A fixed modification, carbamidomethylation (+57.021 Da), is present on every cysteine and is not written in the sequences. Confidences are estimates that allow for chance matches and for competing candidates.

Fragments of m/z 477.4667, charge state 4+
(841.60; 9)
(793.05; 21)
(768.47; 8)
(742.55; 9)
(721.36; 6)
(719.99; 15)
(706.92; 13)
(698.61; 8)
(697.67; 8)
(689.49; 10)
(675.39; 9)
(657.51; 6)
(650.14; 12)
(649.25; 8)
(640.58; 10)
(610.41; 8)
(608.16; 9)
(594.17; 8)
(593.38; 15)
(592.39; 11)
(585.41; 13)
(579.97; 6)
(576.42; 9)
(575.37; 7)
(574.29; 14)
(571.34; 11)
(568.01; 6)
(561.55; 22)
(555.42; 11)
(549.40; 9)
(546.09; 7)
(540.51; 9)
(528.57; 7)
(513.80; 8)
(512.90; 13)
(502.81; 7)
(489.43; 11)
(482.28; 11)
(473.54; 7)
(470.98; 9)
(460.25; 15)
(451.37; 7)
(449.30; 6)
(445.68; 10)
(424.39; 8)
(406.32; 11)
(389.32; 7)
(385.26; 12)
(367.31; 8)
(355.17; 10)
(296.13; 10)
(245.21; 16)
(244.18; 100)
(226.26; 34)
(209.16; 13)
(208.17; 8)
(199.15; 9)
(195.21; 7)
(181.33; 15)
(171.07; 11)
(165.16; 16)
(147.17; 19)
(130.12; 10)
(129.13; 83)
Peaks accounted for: -
Proposed sequence: unknown
Neutral mass: 1905.838 Da

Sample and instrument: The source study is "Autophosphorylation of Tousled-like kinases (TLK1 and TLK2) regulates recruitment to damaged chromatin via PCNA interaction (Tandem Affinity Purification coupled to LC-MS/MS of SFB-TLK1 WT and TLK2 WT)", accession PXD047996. The specimen is from Homo sapiens. Recorded for this sample: strain: HEK293T; material: cell lysate, soluble fraction; genotype: overexpression of SFB-tagged TLK1 wild type; treatment: bait SFB-TLK1; time: 24 hours after transfection; medium: DMEM with 10% fetal bovine serum; extract: tandem affinity purification (streptavidin, S-protein). Measurements were performed with Orbitrap Fusion as the instrument. Fragment masses are of low resolution, good to about 0.5 m/z.